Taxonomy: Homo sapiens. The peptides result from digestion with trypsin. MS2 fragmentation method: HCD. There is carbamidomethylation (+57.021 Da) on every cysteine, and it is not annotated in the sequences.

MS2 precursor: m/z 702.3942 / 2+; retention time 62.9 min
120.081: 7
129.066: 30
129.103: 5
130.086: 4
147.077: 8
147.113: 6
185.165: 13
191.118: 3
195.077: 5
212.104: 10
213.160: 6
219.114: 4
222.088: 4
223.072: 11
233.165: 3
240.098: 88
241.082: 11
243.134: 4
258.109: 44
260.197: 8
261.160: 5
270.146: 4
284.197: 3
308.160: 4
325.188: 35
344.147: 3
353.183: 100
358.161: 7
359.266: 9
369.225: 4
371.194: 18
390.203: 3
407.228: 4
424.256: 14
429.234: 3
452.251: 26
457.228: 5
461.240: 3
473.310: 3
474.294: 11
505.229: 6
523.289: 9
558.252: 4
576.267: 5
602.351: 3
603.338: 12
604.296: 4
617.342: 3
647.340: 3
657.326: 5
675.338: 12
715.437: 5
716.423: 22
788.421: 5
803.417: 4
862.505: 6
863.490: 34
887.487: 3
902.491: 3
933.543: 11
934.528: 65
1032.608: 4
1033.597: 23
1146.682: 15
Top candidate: EQLVAFLEN(deam)VLK
Estimated probability: 99%
Modifications: deamidation on N9 | Precursor error: +2.2 ppm | Backbone bonds with an ion: 10 of 11 | Protein's organism: Homo sapiens
Peak annotations: 147.113: y1, 260.197: y2, 359.266: y3, 474.294: y4, 603.338: y5, 716.423: y6, 863.490: y7, 934.528: y8, 1033.597: y9, 1146.682: y10, 258.109: b2, 371.194: b3, 129.103: y1-H2O, 130.086: y1-NH3, 240.098: b2-H2O, 241.082: b2-NH3, 353.183: b3-H2O, 452.251: b4-H2O, 523.289: b5-H2O, 185.165: internal-LV-CO, 191.118: internal-AF-CO, 213.160: internal-LV, 219.114: internal-AF, 233.165: internal-FL-CO, 243.134: internal-LE, 261.160: internal-FL, 284.197: internal-LVA, 344.147: internal-EN(deam)V, 358.161: internal-LEN(deam), 390.203: internal-FLE, 457.228: internal-LEN(deam)V, 461.240: internal-AFLE, 505.229: internal-FLEN(deam), 120.081: imm F
Likely co-fragmented peptide: TEASLVWFTPPR/2 at m/z 702.37, with 369.225: y3, 617.342: y5, 803.417: y6, 902.491: y7